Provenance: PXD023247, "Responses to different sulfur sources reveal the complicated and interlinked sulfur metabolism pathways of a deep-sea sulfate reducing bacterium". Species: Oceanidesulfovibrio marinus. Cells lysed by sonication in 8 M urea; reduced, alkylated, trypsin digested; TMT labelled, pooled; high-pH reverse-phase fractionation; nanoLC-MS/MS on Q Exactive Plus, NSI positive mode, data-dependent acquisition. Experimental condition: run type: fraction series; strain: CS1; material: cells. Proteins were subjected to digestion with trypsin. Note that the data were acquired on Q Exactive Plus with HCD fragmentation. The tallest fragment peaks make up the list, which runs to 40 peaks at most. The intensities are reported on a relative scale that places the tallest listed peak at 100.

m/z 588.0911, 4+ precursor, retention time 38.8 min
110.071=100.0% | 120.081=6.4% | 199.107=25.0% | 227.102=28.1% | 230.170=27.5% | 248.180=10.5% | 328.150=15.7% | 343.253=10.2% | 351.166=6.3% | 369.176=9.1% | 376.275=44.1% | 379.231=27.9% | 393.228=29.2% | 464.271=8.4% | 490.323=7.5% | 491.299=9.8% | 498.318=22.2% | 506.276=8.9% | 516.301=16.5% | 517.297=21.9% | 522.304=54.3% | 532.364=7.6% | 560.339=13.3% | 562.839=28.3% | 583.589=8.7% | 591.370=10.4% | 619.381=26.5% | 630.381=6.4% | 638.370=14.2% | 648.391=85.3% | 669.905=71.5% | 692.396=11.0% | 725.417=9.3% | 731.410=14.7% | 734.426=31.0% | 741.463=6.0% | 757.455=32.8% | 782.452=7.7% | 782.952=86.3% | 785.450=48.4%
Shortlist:
* [TMT6plex]-LFTGHPETLEK[TMT6plex]FDK[TMT6plex] | confident
Modified residues: a TMT 6/10/11-plex tag on the N-terminus, a TMT 6/10/11-plex tag on K11 and a TMT 6/10/11-plex tag on K14 | Calculated mass: 2348.3349 Da | Share of listed intensity explained: 84% | Bond coverage: 13 of 13 | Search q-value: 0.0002 | Protein match: Myoglobin (MB, P68082) | Species: Equus caballus | Observed mass: 2348.335 Da | Order taken from the database: none
Fragment assignments: 110.071: imm(H) | 120.081: imm(F) | 199.107: internal PE-CO | 227.102: internal PE | 230.170: tag ion | 328.150: internal PET | 343.253: b1 | 376.275: y1 | 393.228: b5++ | 490.323: b2 | 491.299: y2 | 498.318: y4++ | 506.276: b7++ | 522.304: y9+++ | 562.839: y5++ | 583.589: p-H2O++++ | 591.370: b3 | 619.381: y6++ | 630.381: b4-H2O | 638.370: y3 | 648.391: b4 | 669.905: y7++ | 725.417: y8-H2O++ | 734.426: y8++ | 757.455: a5 | 782.952: y9++ | 785.450: b5